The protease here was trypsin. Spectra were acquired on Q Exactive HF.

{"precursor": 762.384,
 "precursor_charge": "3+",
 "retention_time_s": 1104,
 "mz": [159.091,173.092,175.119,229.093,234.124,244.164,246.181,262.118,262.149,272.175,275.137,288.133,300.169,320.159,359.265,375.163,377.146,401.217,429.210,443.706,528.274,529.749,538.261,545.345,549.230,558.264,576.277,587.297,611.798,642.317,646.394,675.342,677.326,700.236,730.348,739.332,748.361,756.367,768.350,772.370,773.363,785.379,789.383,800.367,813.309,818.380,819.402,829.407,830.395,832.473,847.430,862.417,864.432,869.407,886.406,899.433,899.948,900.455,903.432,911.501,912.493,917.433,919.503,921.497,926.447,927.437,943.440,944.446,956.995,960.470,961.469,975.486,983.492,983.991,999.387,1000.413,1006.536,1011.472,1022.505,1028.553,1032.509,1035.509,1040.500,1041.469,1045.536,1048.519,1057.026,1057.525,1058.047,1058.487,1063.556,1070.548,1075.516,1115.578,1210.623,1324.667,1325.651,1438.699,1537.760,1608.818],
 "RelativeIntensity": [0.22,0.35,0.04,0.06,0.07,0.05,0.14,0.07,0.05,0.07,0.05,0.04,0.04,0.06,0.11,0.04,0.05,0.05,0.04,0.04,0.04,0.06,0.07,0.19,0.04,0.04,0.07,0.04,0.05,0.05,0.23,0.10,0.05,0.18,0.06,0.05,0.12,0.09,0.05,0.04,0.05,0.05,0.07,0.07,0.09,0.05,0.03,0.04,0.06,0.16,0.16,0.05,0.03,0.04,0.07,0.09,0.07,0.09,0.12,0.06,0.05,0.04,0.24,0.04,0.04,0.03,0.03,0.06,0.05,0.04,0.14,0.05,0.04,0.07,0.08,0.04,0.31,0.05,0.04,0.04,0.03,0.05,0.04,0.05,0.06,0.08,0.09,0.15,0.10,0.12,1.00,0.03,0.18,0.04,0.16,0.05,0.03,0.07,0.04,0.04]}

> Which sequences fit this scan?
TAFNDKAVNNFGSSWTWLVK 99%

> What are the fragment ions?
246.18 is y2+; 359.27 is y3+; 545.35 is y4+; 646.39 is y5+; 832.47 is y6+; 919.50 is y7+; 1006.54 is y8+; 1063.56 is y9+; 1210.62 is y10+; 1324.67 is y11+; 1438.70 is y12+; 1608.82 is y14+; 983.49 is y17++; 1057.03 is y18++; 173.09 is b2+; 320.16 is b3+; 549.23 is b5+; 677.33 is b6+; 748.36 is b7+; 847.43 is b8+; 961.47 is b9+; 1075.52 is b10+; 538.26 is b10++; 611.80 is b11++; 1045.54 is y9-H2O+; 1048.52 is y18-NH3++; 730.35 is b7-H2O+; 944.45 is b9-NH3+; 1058.49 is b10-NH3+; 529.75 is b10-NH3++; 1011.47 is b18-H2O++; 229.09 is internal NN; 234.12 is internal FN-CO; 262.12 is internal FN; 272.18 is internal WL-CO; 288.13 is internal WT; 300.17 is internal WL; 375.16 is internal SWT; 377.15 is internal FND; 401.22 is internal TWL; 429.21 is internal NDKA; 587.30 is internal WTWL; 159.09 is immonium W; 983.99 is y17++ isotope; 1057.53 is y18++ isotope

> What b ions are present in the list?
b2, b3, b5, b6, b7, b8, b9, b10 and b11.

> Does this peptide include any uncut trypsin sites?
missed=1; after K6.

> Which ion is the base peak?
The ion at m/z 1063.556 is y9+, corresponding to the last 9 residues (GSSWTWLVK), charge 1+.